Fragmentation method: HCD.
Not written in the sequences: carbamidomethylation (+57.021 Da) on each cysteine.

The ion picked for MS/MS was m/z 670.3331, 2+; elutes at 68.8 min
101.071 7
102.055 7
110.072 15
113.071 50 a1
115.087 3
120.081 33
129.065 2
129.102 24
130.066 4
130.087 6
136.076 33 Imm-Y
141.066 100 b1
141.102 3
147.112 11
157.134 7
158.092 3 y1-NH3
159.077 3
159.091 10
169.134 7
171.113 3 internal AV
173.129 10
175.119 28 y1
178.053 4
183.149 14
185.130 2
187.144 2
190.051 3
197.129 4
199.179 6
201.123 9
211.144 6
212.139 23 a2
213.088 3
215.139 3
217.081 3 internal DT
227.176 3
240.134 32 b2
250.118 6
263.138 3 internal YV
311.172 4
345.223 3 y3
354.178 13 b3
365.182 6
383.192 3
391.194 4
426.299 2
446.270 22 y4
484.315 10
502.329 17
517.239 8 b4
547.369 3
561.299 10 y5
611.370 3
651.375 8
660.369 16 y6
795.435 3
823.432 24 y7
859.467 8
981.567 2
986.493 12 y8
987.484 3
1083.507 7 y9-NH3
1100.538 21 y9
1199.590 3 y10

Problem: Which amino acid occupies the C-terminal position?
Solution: Arginine, symbol R.

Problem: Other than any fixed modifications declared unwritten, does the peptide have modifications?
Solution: Yes, the following: carbamylation on the N-terminus.

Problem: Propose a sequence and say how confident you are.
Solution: [Carbamyl]-PVNYYVDTAVR
Reliability: 99%

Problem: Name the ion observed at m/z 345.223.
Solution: Ion: y3. m/z: 345.223. Corresponds to the last 3 residues (AVR), charge 1+.

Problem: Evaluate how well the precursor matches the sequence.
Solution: m/z (calc) = 670.3357; error = -3.9 ppm.